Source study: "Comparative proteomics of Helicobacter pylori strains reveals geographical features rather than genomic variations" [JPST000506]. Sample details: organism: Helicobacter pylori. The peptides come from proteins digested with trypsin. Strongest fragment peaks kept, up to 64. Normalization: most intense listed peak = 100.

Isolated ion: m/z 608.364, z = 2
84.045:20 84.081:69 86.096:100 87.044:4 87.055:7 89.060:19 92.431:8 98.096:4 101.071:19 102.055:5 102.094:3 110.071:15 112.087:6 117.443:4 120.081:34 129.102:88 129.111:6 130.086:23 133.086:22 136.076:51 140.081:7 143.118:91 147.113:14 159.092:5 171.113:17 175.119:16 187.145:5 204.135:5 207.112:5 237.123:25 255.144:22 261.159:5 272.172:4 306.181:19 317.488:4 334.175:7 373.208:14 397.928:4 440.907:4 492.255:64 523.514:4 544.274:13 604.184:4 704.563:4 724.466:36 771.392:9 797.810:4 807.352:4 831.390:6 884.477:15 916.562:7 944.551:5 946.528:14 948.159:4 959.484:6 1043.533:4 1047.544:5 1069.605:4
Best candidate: RIILIDGYPR [90%]
Theoretical neutral mass: 1214.7135 Da
Cleavages seen: 4 of 9
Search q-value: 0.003
From protein: Adenylate kinase (adk, A0AB36KBJ3)
Precursor neutral mass: 1214.713 Da
Peak labels:
175.119	y1 +R
272.172	y2 +P
492.255	y4 +GY
946.528	y8
724.466	b6
944.551	b8 +GY
255.144	y2-NH3
129.111	a1
916.562	a8
86.096	Imm-L/I
112.087	Imm-R-NH3
136.076	Imm-Y